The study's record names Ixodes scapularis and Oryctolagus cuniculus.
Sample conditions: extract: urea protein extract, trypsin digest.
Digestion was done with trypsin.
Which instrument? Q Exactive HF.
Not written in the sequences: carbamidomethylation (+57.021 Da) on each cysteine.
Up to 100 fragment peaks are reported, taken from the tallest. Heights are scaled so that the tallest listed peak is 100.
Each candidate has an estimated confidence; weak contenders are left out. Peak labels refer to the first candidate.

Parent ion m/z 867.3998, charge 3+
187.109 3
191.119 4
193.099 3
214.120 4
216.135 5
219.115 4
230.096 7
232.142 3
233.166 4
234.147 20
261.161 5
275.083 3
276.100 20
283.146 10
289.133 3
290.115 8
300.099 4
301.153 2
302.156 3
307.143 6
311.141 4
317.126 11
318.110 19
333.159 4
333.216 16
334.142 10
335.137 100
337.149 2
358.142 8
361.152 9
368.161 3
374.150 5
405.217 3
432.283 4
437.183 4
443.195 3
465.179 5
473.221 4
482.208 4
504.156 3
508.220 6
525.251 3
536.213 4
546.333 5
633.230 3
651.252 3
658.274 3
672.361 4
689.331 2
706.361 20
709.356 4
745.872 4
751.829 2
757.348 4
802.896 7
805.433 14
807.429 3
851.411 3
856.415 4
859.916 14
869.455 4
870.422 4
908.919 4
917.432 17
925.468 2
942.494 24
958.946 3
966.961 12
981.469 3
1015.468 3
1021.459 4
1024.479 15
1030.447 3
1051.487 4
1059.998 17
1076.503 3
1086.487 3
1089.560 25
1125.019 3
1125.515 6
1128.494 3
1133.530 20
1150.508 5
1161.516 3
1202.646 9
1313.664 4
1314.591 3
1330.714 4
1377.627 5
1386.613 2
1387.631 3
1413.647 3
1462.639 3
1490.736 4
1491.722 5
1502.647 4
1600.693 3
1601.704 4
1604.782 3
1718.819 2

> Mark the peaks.
234.15 y2, 333.22 y3, 432.28 y4, 546.33 y5, 706.36 y6, 805.43 y7, 942.49 y8, 1089.56 y9, 1202.65 y10, 1330.71 y11, 1490.74 y12, 745.87 y12++, 1604.78 y13, 802.90 y13++, 1718.82 y14, 859.92 y14++, 917.43 y15++, 966.96 y16++, 1024.48 y17++, 1060.00 y18++, 1133.53 y19++, 335.14 b3, 482.21 b4, 216.14 y2-H2O, 689.33 y6-NH3, 925.47 y8-NH3, 851.41 y14-NH3++, 908.92 y15-NH3++, 1015.47 y17-H2O++, 1051.49 y18-NH3++, 1125.02 y19-NH3++, 317.13 b3-H2O, 318.11 b3-NH3, 465.18 b4-NH3, 651.25 b6-NH3, 307.14 a3, 187.11 int. VS, 191.12 int. FA-CO, 214.12 int. NV, 219.12 int. FA, 233.17 int. IF-CO, 261.16 int. IF, 275.08 int. NC, 283.15 int. YF-CO, 311.14 int. YF, 334.14 int. FAD, 368.16 int. GYF, 374.15 int. VCN, 443.20 int. VDNN, 473.22 int. VCNV, 504.16 int. DNNC, 1125.52 y19-NH3++ 13C

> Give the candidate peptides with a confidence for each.
  NGYFADVDNNCQIFHVCNVVSK (confidence 0.99)